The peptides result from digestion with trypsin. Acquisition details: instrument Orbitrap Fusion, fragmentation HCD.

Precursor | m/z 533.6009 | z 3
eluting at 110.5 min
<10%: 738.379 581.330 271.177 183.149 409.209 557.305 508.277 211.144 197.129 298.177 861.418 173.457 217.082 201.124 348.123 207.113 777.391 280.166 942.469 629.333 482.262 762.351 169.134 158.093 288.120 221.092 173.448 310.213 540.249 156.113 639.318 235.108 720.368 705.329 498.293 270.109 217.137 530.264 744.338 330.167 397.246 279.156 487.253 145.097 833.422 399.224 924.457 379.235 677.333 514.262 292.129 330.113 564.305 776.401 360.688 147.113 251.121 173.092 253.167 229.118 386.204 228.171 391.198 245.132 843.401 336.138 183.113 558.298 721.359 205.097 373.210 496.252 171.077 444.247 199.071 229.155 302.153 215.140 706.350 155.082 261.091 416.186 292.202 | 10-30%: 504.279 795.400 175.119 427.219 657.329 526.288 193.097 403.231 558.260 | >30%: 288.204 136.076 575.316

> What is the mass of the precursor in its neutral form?
The expression (m/z − 1.00728) × 3 evaluates to 1597.781 Da.

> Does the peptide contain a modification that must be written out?
Negative.

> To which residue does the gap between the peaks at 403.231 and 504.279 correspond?
A difference of 101.048 is observed; it matches threonine (T), residue mass 101.048.

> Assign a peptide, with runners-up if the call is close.
VPLSEMFGYATDLR
Match probability: 99%

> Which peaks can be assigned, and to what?
- imm(Y), 136.08
- int AT-CO, 145.10
- int AT-H2O, 155.08
- y1-NH3, 158.09
- a2, 169.13
- int AT, 173.09
- y1, 175.12
- int LS-H2O, 183.11
- int PL-CO, 183.15
- int GY-CO, 193.10
- b2, 197.13
- int SE-H2O, 199.07
- int LS, 201.12
- int FG, 205.10
- int YA-CO, 207.11
- int PL, 211.14
- int SE, 217.08
- int GY, 221.09
- int DL, 229.12
- int YA, 235.11
- int EM, 261.09
- int ATD-H2O, 270.11
- y2-NH3, 271.18
- y5-H2O²⁺, 279.16
- int PLS-H2O, 280.17
- int ATD, 288.12
- y2, 288.20
- int GYA, 292.13
- b3-H2O, 292.20
- int PLS, 298.18
- b3, 310.21
- int SEM-H2O, 330.11
- int LSE, 330.17
- int MFG, 336.14
- int SEM, 348.12
- y6-H2O²⁺, 360.69
- b4-H2O, 379.24
- y3-NH3, 386.20
- b4, 397.25
- y3, 403.23
- int PLSE, 427.22
- y4-NH3, 487.25
- a5, 498.29
- y4, 504.28
- b5-H2O, 508.28
- b5, 526.29
- y5-H2O, 557.31
- int PLSEM, 558.26
- y5, 575.32
- a6, 629.33
- b6-H2O, 639.32
- b6, 657.33
- int PLSEMF, 705.33
- y6-H2O, 720.37
- y6-NH3, 721.36
- y6, 738.38
- y7-H2O, 777.39
- y7, 795.40
- a8, 833.42
- b8-H2O, 843.40
- b8, 861.42
- y8-H2O, 924.46
- y8, 942.47